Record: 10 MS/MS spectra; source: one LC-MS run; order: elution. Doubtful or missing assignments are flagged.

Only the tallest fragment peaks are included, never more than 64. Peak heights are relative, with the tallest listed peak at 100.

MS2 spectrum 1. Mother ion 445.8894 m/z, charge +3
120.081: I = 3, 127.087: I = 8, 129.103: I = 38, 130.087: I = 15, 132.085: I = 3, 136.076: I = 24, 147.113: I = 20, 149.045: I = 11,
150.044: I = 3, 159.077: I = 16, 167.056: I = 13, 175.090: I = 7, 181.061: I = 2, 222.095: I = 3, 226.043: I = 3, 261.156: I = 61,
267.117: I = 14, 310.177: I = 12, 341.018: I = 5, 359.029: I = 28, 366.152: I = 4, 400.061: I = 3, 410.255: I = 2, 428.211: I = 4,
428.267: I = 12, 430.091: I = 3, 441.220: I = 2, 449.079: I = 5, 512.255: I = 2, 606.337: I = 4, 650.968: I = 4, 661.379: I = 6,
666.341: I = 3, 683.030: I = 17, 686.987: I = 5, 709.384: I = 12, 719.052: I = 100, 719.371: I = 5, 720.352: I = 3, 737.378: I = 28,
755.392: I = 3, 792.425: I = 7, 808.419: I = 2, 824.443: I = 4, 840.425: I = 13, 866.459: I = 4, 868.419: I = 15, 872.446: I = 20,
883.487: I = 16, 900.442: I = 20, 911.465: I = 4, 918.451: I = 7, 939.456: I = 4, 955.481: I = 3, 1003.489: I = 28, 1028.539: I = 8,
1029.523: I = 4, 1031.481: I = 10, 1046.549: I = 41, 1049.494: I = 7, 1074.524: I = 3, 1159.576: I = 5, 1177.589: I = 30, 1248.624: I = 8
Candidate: SAMYSRKAMYK
Confidence in the match: confident, 99%
Calculated mass: 1334.6475 Da; Precursor error: -0.9 ppm; Share of listed intensity explained: 32%; Bond coverage: 8 of 10; Order not shown by the fragments: S5-K7
Annotated peaks: 147.113 is y(1); 310.177 is y(2); 441.220 is y(3); 512.255 is y(4); 883.487 is y(7); 1046.549 is y(8); 1177.589 is y(9); 1248.624 is y(10); 159.077 is b(2); 129.103 is y(1)-H2O; 130.087 is y(1)-NH3; 866.459 is y(7)-NH3; 1028.539 is y(8)-H2O; 1029.523 is y(8)-NH3; 1159.576 is y(9)-H2O; 366.152 is int. AMY; 136.076 is Imm-Y

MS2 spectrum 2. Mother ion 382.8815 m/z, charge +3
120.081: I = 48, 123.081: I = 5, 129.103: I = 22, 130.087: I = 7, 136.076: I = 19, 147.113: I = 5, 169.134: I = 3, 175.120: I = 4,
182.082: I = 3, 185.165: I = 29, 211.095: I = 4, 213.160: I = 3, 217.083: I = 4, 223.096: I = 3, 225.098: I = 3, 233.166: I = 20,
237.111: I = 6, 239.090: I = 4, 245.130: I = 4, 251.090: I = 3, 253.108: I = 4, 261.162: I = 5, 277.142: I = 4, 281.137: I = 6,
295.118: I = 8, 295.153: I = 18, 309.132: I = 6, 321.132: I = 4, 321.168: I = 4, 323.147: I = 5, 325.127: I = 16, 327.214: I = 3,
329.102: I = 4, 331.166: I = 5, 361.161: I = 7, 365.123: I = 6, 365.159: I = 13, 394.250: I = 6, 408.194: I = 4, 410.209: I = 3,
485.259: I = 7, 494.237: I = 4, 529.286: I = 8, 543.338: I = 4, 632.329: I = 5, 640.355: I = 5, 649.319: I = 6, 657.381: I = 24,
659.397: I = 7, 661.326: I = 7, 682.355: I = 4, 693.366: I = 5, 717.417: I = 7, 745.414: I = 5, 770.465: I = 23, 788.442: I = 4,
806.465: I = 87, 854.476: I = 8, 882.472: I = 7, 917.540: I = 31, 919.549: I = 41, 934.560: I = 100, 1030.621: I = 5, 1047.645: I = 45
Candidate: KLDHPFYVK
Confidence in the match: unlikely, 25%
Also possible: other (likely, 75%)
Annotated peaks: 147.113 is y(1); 129.103 is y(1)-H2O; 130.087 is y(1)-NH3; 120.081 is Imm-F; 136.076 is Imm-Y

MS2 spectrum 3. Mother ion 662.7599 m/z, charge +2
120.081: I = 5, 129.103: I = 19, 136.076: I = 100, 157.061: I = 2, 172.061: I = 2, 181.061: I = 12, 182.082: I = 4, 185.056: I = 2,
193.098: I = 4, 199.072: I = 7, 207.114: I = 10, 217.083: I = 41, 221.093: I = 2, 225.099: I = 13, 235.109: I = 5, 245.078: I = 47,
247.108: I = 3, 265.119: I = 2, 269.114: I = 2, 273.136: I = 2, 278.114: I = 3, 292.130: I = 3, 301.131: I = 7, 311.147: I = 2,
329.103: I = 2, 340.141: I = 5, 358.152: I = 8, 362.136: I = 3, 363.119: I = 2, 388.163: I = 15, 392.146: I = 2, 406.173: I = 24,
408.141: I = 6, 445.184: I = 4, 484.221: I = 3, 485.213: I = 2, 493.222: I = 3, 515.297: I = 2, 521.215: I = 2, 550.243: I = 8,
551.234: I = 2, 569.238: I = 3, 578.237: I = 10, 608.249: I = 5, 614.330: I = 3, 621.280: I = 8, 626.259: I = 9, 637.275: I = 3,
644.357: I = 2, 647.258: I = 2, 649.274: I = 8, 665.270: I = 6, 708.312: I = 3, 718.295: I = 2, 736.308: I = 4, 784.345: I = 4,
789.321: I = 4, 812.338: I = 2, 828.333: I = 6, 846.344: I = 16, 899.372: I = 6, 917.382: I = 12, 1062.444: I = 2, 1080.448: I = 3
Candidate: DEYAGYGYHSY
Confidence in the match: confident, 99%
Calculated mass: 1323.5044 Da; Precursor error: +0.6 ppm; Share of listed intensity explained: 72%; Bond coverage: 9 of 10; Order not shown by the fragments: D1-E2
Annotated peaks: 182.082 is y(1); 269.114 is y(2); 406.173 is y(3); 569.238 is y(4); 626.259 is y(5); 789.321 is y(6); 846.344 is y(7); 917.382 is y(8); 1080.448 is y(9); 245.078 is b(2); 408.141 is b(3); 388.163 is y(3)-H2O; 608.249 is y(5)-H2O; 828.333 is y(7)-H2O; 899.372 is y(8)-H2O; 1062.444 is y(9)-H2O; 217.083 is a(2); 193.098 is int. GY-CO; 207.114 is int. YA-CO; 221.093 is int. GY; 225.099 is int. HS; 235.109 is int. YA; 273.136 is int. YH-CO; 278.114 is int. GYG; 292.130 is int. YAG; 301.131 is int. YH; 358.152 is int. GYH; 445.184 is int. GYHS; 521.215 is int. YGYH; 136.076 is Imm-Y

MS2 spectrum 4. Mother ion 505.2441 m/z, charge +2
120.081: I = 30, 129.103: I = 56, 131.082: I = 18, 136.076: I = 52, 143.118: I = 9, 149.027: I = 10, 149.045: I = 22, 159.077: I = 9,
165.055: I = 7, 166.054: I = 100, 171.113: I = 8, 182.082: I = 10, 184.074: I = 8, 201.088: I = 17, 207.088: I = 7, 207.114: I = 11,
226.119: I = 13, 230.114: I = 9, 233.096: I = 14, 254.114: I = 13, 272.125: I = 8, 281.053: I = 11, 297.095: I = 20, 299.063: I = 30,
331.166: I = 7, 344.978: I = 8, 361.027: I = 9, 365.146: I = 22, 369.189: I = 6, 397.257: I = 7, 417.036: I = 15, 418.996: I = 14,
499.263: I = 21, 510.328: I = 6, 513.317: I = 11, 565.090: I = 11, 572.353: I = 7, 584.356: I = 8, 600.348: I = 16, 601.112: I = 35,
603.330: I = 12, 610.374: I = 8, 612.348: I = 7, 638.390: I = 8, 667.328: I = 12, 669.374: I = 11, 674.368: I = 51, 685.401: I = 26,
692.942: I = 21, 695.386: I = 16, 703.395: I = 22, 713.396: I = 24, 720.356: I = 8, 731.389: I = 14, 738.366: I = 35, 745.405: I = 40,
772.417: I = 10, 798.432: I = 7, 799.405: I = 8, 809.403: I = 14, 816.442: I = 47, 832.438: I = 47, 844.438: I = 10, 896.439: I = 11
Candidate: (+42.01)-ASAARLTMM(+15.99)
Confidence in the match: confident, 99%
Calculated mass: 1008.4732 Da; Precursor error: +0.4 ppm; Share of listed intensity explained: 49%; Bond coverage: 8 of 8; Order not shown by the fragments: none
Annotated peaks: 166.054 is y(1); 297.095 is y(2); 667.328 is y(5); 738.366 is y(6); 809.403 is y(7); 896.439 is y(8); 201.088 is b(2); 272.125 is b(3); 499.263 is b(5); 612.348 is b(6); 713.396 is b(7); 844.438 is b(8); 233.096 is y(2)-CH4SO; 603.330 is y(5)-CH4SO; 674.368 is y(6)-CH4SO; 720.356 is y(6)-H2O; 745.405 is y(7)-CH4SO; 832.438 is y(8)-CH4SO; 254.114 is b(3)-H2O; 695.386 is b(7)-H2O; 584.356 is a(6); 685.401 is a(7); 816.442 is a(8); 230.114 is int. SAA

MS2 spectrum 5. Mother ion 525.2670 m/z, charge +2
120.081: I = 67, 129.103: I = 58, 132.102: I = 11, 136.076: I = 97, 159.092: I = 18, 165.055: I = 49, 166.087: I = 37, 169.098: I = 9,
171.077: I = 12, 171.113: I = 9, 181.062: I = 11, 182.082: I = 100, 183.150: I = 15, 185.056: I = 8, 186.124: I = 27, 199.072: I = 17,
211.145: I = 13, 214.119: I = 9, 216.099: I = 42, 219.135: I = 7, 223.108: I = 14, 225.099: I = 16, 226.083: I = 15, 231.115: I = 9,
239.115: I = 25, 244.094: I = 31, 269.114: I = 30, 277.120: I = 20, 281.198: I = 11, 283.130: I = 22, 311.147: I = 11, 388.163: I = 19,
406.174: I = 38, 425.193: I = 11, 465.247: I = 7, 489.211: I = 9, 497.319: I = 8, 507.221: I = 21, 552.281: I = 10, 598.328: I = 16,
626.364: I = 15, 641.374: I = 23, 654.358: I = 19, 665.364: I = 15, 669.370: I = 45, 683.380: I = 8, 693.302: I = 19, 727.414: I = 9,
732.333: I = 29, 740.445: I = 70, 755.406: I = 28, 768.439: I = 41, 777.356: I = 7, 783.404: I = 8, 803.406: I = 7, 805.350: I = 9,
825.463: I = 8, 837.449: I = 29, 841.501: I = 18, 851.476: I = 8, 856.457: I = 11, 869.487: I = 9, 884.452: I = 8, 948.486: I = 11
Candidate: TPARSLEEF
Confidence in the match: likely, 80%
Also possible: NLLREEEF (unlikely, 5%); other (unlikely, 15%)
Another sequence also explains some of the peaks.
Annotated peaks for the leading candidate: 166.087 is y(1); 948.486 is y(8); 626.364 is b(6); 755.406 is b(7); 884.452 is b(8); 277.120 is y(2)-H2O; 171.113 is a(2); 727.414 is a(7); 856.457 is a(8); 120.081 is Imm-F

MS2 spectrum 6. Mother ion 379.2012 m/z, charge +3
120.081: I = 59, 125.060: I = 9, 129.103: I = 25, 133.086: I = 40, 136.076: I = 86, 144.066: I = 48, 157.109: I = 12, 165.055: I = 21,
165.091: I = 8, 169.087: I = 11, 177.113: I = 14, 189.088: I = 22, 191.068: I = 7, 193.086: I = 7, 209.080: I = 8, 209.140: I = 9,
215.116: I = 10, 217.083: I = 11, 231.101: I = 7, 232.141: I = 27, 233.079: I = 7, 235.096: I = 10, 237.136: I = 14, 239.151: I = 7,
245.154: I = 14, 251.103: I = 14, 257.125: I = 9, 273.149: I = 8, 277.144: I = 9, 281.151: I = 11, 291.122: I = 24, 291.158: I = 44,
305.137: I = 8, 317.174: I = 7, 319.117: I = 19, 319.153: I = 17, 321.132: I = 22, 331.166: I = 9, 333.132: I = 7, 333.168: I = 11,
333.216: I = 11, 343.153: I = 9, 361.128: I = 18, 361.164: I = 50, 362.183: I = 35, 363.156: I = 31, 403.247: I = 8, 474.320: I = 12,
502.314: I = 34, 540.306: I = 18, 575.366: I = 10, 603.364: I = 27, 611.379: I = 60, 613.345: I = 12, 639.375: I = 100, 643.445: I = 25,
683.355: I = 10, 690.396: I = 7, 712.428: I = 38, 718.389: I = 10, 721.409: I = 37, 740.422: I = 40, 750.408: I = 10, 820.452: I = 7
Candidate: DTVRFVHVY
Confidence in the match: probable, 90%
Calculated mass: 1134.5822 Da; Precursor error: -0.4 ppm; Share of listed intensity explained: 16%; Bond coverage: 4 of 8; Order not shown by the fragments: D1-T2, R4-V6, V8-Y9
Annotated peaks: 281.151 is y(2); 820.452 is y(6); 217.083 is b(2); 718.389 is b(6); 189.088 is a(2); 690.396 is a(6); 120.081 is Imm-F; 136.076 is Imm-Y

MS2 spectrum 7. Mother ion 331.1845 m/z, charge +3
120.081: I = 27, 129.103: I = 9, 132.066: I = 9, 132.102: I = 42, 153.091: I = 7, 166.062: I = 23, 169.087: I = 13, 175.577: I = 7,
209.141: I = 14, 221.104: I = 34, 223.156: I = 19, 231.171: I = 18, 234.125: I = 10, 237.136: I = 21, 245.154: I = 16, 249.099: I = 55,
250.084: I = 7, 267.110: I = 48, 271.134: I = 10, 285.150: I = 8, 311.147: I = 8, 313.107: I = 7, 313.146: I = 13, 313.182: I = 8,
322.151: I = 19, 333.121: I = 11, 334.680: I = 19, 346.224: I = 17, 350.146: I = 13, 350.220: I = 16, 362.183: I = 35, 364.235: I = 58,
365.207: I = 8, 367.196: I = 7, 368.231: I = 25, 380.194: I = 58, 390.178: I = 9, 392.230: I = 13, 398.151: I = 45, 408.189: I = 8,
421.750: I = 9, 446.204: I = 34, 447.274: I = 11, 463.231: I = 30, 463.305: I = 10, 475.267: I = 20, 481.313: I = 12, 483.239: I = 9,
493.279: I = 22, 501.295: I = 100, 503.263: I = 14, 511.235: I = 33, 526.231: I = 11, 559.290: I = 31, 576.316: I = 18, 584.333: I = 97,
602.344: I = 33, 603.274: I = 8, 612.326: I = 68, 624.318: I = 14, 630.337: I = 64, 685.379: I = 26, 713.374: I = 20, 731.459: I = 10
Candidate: MEHLIHVL
Confidence in the match: probable, 90%
Calculated mass: 990.5321 Da; Precursor error: -0.4 ppm; Share of listed intensity explained: 16%; Bond coverage: 6 of 7; Order not shown by the fragments: M1-E2
Annotated peaks: 132.102 is y(1); 231.171 is y(2); 368.231 is y(3); 481.313 is y(4); 731.459 is y(6); 398.151 is b(3); 511.235 is b(4); 624.318 is b(5); 350.220 is y(3)-H2O; 463.305 is y(4)-H2O; 421.750 is y(7)-H2O 2+; 483.239 is a(4)

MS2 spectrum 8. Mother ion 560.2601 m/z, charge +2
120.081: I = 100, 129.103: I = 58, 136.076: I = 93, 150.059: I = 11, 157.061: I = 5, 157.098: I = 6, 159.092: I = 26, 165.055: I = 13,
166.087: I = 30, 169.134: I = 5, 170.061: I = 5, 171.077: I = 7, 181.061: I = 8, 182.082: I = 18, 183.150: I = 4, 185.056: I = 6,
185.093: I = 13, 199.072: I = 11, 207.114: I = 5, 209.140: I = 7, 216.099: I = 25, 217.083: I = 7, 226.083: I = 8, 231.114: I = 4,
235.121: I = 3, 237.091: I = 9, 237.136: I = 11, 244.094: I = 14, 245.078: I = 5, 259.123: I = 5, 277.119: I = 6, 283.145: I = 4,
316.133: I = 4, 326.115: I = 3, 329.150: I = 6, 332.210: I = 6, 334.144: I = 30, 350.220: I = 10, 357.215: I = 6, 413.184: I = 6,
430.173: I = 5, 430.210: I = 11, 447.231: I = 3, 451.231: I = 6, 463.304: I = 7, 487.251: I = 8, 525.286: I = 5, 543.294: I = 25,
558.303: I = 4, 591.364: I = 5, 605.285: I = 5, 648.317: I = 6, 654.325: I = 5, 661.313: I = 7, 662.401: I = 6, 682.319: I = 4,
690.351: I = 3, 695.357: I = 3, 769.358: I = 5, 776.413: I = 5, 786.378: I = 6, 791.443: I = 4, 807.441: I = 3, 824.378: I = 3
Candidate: NEWDKIPSM
Confidence in the match: confident, 99%
Calculated mass: 1118.5066 Da; Precursor error: -0.9 ppm; Share of listed intensity explained: 26%; Bond coverage: 6 of 8; Order not shown by the fragments: N1-E2, D4-K5
Annotated peaks: 150.059 is y(1); 237.091 is y(2); 334.144 is y(3); 447.231 is y(4); 690.351 is y(6); 244.094 is b(2); 430.173 is b(3); 786.378 is b(6); 316.133 is y(3)-H2O; 430.210 is y(7)-NH3 2+; 226.083 is b(2)-H2O; 769.358 is b(6)-NH3; 216.099 is a(2); 357.215 is int. DKI; 543.294 is int. WDKI; 159.092 is Imm-W
Apparently also in the isolation window: HVIIQAEFY [z=2] - 182.082 is y(1); 237.136 is b(2); 329.150 is y(2); 350.220 is b(3); 463.304 is b(4); 591.364 is b(5); 662.401 is b(6); 791.443 is b(7)

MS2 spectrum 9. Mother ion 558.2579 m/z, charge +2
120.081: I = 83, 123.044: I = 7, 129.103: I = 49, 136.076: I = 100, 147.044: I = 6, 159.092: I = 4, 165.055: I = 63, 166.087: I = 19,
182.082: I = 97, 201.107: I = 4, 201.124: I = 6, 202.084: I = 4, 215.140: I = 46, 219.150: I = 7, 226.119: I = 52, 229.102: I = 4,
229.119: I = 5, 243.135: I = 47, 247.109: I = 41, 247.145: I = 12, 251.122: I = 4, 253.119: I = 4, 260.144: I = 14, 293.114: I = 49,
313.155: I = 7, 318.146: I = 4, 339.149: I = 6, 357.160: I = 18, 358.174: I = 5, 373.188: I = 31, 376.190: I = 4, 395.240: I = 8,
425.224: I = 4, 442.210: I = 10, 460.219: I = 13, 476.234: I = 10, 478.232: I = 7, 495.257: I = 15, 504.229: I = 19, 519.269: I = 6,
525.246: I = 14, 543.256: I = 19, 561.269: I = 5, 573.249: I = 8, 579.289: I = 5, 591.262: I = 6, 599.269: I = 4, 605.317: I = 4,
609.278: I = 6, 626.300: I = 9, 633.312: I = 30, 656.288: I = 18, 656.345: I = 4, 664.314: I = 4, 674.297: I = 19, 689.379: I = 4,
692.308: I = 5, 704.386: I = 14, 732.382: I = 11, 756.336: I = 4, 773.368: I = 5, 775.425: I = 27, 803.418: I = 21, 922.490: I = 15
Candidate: MPQFSTIEY
Confidence in the match: confident, 99%
Calculated mass: 1114.5005 Da; Precursor error: +0.7 ppm; Share of listed intensity explained: 42%; Bond coverage: 6 of 8; Order not shown by the fragments: M1-P2, I7-E8
Annotated peaks: 182.082 is y(1); 229.102 is b(2); 357.160 is b(3); 504.229 is b(4); 591.262 is b(5); 692.308 is b(6); 293.114 is y(2)-H2O; 339.149 is b(3)-H2O; 573.249 is b(5)-H2O; 674.297 is b(6)-H2O; 201.107 is a(2); 476.234 is a(4); 664.314 is a(6); 373.188 is int. PQF; 460.219 is int. PQFS; 561.269 is int. PQFST; 120.081 is Imm-F; 136.076 is Imm-Y

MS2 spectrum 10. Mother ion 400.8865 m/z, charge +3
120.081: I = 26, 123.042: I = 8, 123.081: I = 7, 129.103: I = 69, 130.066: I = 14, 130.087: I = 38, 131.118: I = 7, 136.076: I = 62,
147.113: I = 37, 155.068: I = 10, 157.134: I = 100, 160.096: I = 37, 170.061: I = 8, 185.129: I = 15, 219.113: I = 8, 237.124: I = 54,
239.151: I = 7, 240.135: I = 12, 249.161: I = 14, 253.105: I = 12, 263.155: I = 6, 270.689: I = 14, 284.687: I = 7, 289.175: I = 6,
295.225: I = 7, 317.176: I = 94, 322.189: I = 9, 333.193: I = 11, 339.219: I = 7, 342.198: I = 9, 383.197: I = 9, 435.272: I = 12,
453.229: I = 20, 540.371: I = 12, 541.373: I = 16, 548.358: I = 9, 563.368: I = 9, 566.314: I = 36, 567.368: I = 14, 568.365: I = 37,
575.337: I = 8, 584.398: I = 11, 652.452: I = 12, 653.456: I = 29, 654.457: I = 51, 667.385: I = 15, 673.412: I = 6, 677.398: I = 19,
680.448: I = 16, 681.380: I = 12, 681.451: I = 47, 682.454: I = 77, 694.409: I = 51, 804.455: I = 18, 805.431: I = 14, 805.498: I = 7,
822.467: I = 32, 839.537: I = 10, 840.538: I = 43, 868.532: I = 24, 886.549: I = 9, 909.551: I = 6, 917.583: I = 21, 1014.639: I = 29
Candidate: TYMKEILRF
Confidence in the match: probable, 90%
Calculated mass: 1199.6373 Da; Precursor error: +0.3 ppm; Share of listed intensity explained: 14%; Bond coverage: 5 of 8; Order not shown by the fragments: T1-M3, R8-F9
Annotated peaks: 322.189 is y(2); 435.272 is y(3); 548.358 is y(4); 677.398 is y(5); 805.498 is y(6); 237.124 is a(2); 120.081 is Imm-F; 136.076 is Imm-Y
Apparently also in the isolation window: TYIQKIFRM [z=3] - 453.229 is y(3); 566.314 is y(4); 694.409 is y(5); 822.467 is y(6)

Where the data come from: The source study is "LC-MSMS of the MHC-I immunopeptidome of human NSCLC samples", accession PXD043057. Organism of origin: Homo sapiens. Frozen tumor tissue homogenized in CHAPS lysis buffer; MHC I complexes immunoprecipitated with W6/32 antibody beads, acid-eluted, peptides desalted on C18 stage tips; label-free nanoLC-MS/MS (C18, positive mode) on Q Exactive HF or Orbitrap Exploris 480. The sample: material: lung tumor tissue; clinical group: non-small cell lung carcinoma; extract: MHC class I immunoprecipitation (W6/32), eluted peptides. Digestion: none; peptides measured without protease treatment.